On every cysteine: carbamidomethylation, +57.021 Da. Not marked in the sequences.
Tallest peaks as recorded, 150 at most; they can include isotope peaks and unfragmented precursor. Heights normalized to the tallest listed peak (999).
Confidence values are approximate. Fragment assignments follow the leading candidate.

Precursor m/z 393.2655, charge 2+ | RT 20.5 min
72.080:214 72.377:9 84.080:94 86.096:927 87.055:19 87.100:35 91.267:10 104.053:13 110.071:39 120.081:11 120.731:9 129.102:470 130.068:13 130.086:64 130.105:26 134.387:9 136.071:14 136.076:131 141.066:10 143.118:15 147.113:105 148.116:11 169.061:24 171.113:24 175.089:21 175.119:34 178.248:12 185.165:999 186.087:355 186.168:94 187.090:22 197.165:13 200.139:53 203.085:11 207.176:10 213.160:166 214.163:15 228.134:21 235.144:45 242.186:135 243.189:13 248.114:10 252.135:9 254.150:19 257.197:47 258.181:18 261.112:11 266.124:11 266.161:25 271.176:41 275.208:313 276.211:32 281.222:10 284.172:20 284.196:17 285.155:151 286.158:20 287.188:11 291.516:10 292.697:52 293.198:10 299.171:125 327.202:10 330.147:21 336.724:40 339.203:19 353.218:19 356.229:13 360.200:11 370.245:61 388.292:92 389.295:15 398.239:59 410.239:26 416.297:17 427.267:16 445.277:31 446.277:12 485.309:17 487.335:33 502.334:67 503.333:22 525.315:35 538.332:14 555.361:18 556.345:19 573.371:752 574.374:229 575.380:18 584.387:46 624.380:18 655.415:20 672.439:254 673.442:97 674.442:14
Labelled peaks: imm. V at 72.080, imm. K-NH3 at 84.080, imm. L/I at 86.096, imm. N at 87.055, imm. L/I isotope at 87.100, y1-H2O at 129.102, y1-NH3 at 130.086, y1-H2O isotope at 130.105, internal-VA-CO at 143.118, y1 at 147.113, y1 isotope at 148.116, internal-VA at 171.113, a2 at 185.165, internal-AN at 186.087, a2 isotope at 186.168, internal-AN isotope at 187.090, internal-NI-CO at 200.139, b2 at 213.160, b2 isotope at 214.163, internal-NI at 228.134, internal-IK at 242.186, internal-IK isotope at 243.189, y2-H2O at 257.197, y2-NH3 at 258.181, y2 at 275.208, y2 isotope at 276.211, b3 at 284.196, internal-VAN at 285.155, internal-VAN isotope at 286.158, y5++ at 287.188, internal-ANI at 299.171, y6++ at 336.724, internal-NIK at 356.229, a4 at 370.245, y3 at 388.292, y3 isotope at 389.295, b4 at 398.239, internal-ANIK at 427.267, y4-NH3 at 485.309, y4 at 502.334, y4 isotope at 503.333, y5-NH3 at 556.345, y5 at 573.371, y5 isotope at 574.374, y5 2nd isotope at 575.380, y6-NH3 at 655.415, y6 at 672.439, y6 isotope at 673.442, y6 2nd isotope at 674.442
Peptide call: LVANIKK
Confidence: 0.99
PTMs: none | Explained intensity: 87% | Precursor neutral mass: 784.516 Da | Residues the ladder does not order: none

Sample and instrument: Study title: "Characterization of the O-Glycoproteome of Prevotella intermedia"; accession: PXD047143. The biological material was derived from Prevotella intermedia ATCC 25611 = DSM 20706. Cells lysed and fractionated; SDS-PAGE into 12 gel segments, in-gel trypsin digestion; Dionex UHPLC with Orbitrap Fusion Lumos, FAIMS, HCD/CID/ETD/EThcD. Sample details: strain: ATCC 25611. Protein digestion was performed with trypsin. The mass spectrometer used for acquisition was Orbitrap Fusion Lumos.